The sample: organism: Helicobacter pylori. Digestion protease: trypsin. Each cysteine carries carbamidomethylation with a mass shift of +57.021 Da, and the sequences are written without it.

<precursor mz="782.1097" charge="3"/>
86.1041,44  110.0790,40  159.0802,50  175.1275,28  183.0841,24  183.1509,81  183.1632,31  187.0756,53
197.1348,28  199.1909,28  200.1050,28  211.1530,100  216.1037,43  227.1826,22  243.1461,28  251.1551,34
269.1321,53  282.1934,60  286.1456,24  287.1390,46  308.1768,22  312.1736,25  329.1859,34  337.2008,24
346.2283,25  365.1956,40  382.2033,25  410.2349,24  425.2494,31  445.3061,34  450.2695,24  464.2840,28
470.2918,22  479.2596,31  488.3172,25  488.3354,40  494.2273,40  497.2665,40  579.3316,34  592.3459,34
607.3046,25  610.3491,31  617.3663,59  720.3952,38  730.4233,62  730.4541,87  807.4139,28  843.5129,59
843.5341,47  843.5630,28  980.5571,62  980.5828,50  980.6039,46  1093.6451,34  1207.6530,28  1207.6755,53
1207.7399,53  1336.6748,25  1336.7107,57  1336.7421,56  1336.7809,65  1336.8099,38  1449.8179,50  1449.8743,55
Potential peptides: unknown